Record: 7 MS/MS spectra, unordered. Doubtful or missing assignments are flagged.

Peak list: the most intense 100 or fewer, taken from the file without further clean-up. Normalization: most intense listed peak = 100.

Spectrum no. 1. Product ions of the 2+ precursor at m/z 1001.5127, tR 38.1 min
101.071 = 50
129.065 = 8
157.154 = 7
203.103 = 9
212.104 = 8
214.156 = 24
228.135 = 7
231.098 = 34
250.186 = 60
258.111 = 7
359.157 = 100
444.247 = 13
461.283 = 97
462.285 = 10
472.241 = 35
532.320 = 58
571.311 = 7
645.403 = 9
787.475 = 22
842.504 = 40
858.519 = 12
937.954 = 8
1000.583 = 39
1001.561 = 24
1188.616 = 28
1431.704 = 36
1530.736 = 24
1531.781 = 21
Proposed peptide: TEQIVNEDSQAAALAPNPK(+6.02) (0.99)
Intensity explained: 67%; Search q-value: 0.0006
Fragment matches: 250.186 = y2; 461.283 = y4; 532.320 = y5; 645.403 = y6; 787.475 = y8; 858.519 = y9; 231.098 = b2; 359.157 = b3; 472.241 = b4; 571.311 = b5; 203.103 = a2; 444.247 = a4; 212.104 = internal PN; 258.111 = internal EQ; 101.071 = imm. Q; 462.285 = y4 iso1

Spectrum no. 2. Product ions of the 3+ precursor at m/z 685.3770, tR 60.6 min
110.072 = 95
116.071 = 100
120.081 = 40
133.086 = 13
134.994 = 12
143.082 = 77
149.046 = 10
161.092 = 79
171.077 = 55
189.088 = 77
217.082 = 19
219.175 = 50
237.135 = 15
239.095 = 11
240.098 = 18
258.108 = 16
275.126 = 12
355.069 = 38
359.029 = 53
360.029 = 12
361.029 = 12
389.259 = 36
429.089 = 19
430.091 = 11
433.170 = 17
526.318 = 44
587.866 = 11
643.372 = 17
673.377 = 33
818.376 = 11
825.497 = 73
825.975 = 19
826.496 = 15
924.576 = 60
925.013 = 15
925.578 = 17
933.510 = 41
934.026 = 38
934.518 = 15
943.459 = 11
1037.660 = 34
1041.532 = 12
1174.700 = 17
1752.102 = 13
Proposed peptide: STSESFIQHIVSLVHHVK(+6.02) (0.90)
Intensity explained: 57%; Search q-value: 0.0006
Fragment matches: 389.259 = y3; 526.318 = y4; 825.497 = y7; 924.576 = y8; 1037.660 = y9; 1174.700 = y10; 587.866 = y10^2; 933.510 = y16^2; 189.088 = b2; 643.372 = y11-17^2; 925.013 = y16-17^2; 171.077 = b2-18; 258.108 = b3-18; 161.092 = a2; 217.082 = internal SE; 237.135 = internal VH; 275.126 = internal HH; 110.072 = imm. H; 120.081 = imm. F; 826.496 = y7 iso1; 925.578 = y8 iso1

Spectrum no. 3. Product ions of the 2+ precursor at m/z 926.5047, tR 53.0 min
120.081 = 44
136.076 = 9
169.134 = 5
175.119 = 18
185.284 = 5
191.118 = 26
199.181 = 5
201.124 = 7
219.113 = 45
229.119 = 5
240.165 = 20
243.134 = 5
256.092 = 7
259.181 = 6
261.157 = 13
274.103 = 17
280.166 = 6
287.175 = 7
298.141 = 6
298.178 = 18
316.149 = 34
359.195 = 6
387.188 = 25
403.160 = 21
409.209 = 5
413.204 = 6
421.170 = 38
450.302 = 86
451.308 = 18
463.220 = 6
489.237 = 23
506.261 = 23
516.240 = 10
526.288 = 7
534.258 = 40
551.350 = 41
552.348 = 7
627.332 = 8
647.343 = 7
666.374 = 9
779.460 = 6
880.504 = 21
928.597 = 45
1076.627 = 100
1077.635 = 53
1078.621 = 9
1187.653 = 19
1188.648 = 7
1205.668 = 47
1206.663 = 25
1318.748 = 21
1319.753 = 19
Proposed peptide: FASDLIEPVTLDTPLSK(+6.02) (0.99)
Intensity explained: 84%; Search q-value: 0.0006
Fragment matches: 240.165 = y2; 450.302 = y4; 551.350 = y5; 666.374 = y6; 779.460 = y7; 880.504 = y8; 1076.627 = y10; 1205.668 = y11; 1318.748 = y12; 219.113 = b2; 421.170 = b4; 534.258 = b5; 647.343 = b6; 1187.653 = y11-18; 403.160 = b4-18; 516.240 = b5-18; 191.118 = a2; 506.261 = a5; 201.124 = internal VT; 229.119 = internal DL; 243.134 = internal IE; 256.092 = internal ASD-18; 274.103 = internal ASD; 280.166 = internal PVT-18; 298.141 = internal SDL-18; 298.178 = internal PVT; 316.149 = internal SDL; 387.188 = internal ASDL; 526.288 = internal PVTLD; 627.332 = internal PVTLDT; 120.081 = imm. F; 451.308 = y4 iso1; 552.348 = y5 iso1; 1077.635 = y10 iso1; 1188.648 = y11-18 iso1; 1206.663 = y11 iso1; 1319.753 = y12 iso1

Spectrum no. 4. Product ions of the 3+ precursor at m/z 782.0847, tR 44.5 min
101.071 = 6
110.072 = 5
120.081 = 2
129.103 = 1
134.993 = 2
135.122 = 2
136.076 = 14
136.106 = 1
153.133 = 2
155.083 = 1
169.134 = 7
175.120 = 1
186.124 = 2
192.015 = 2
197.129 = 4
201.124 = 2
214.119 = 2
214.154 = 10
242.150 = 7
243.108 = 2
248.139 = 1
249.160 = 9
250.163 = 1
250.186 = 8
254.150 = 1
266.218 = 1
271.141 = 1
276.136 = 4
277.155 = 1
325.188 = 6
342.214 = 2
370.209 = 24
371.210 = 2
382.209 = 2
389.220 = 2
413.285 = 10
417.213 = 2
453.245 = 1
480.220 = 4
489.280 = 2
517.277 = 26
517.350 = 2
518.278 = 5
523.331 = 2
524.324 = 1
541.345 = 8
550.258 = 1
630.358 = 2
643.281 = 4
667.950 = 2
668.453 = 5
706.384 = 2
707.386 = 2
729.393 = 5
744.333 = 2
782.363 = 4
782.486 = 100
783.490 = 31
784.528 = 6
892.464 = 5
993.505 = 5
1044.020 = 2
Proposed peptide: YIPVQQGPVGVNVTYGGDHIPK(+6.02) (0.90)
Intensity explained: 27%; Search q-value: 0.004
Fragment matches: 153.133 = y1; 250.186 = y2; 892.464 = y8; 993.505 = y9; 277.155 = b2; 729.393 = b6; 135.122 = y1-18; 136.106 = y1-17; 249.160 = a2; 254.150 = internal GPV; 271.141 = internal GVN; 325.188 = internal PVQ; 370.209 = internal VGVN; 382.209 = internal QGPV; 453.245 = internal PVQQ; 101.071 = imm. Q; 110.072 = imm. H; 136.076 = imm. Y; 250.163 = a2 iso1; 371.210 = internal VGVN iso1

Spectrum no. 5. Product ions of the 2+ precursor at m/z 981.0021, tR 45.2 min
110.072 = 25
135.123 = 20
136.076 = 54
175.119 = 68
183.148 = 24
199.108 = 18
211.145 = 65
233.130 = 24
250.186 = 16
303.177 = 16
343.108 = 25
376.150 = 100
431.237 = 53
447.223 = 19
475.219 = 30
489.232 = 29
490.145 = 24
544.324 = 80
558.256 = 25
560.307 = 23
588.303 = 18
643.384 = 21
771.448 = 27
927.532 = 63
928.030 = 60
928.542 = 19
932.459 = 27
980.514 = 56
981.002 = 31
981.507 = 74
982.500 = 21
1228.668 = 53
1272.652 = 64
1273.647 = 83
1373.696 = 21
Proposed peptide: LPYDVTPEQALSHEEVK(+6.02) (0.90)
Intensity explained: 43%; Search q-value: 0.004
Fragment matches: 1272.652 = y11; 1373.696 = y12; 211.145 = b2; 489.232 = b4; 588.303 = b5; 135.123 = y1-18; 183.148 = a2; 560.307 = a5; 981.002 = prec^2; 376.150 = internal PYD; 475.219 = internal PYDV; 110.072 = imm. H; 136.076 = imm. Y; 1273.647 = y11 iso1

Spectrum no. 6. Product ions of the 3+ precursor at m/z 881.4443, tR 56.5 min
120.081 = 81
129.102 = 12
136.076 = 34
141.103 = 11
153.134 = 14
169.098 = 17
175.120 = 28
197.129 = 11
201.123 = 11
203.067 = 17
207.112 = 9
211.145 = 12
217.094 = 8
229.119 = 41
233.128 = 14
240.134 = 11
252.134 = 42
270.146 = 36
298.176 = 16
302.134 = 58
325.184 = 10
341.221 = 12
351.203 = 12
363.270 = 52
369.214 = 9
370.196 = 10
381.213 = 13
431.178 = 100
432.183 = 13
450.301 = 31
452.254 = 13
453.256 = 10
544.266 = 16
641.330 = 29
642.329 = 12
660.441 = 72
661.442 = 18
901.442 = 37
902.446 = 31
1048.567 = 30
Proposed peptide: SDVEIPATVTAFSFEDDSAPLSPLK(+6.02) (0.90)
Intensity explained: 69%; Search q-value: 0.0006
Fragment matches: 153.134 = y1; 363.270 = y3; 450.301 = y4; 660.441 = y6; 1048.567 = y10; 203.067 = b2; 302.134 = b3; 431.178 = b4; 544.266 = b5; 141.103 = internal PA-28; 169.098 = internal PA; 201.123 = internal TV; 211.145 = internal IP; 229.119 = internal VE; 252.134 = internal PAT-18; 270.146 = internal PAT; 298.176 = internal PLS; 369.214 = internal PATV; 120.081 = imm. F; 432.183 = b4 iso1; 661.442 = y6 iso1

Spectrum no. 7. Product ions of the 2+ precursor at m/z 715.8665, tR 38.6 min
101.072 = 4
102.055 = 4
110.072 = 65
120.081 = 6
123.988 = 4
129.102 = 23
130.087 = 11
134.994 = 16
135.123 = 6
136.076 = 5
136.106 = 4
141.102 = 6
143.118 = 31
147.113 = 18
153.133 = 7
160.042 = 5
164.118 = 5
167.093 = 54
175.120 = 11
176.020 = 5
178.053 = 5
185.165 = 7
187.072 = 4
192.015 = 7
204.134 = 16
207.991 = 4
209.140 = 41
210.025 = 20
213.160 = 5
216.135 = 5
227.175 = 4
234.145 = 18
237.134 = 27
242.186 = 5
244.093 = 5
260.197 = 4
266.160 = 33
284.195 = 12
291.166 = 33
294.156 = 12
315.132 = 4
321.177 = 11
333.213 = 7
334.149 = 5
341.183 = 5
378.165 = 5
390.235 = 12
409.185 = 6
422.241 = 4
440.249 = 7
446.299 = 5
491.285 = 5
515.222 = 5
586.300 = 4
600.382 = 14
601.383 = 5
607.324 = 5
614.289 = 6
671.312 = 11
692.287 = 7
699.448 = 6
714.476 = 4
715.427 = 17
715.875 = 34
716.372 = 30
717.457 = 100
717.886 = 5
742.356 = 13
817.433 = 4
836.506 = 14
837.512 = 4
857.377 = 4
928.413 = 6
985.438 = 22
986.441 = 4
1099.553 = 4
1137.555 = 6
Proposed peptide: HVD(+57.02)YVADQIVSK (0.15); alternatively HVDYVAD(+57.02)QIVSK (0.15); alternatively H(+57.02)VDYVADQIVSK (0.10); alternatively (+57.02)-HVDYVADQIVSK (0.05)
Localization is not certain.
Fragment matches for the leading candidate: 147.113 = y1; 234.145 = y2; 333.213 = y3; 446.299 = y4; 237.134 = b2; 409.185 = b3; 671.312 = b5; 742.356 = b6; 857.377 = b7; 985.438 = b8; 129.102 = y1-18; 130.087 = y1-17; 216.135 = y2-18; 209.140 = a2; 315.132 = internal ADQ; 101.072 = imm. Q; 110.072 = imm. H; 136.076 = imm. Y; 986.441 = b8 iso1

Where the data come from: The specimen is from Mus musculus. The sample: material: embryonic stem cells; silac mix: Tet1 FLAG IP (light) vs empty vector IP (heavy). Proteins were cut into peptides with trypsin. Tandem mass spectra were obtained on LTQ Orbitrap Velos by means of HCD fragmentation.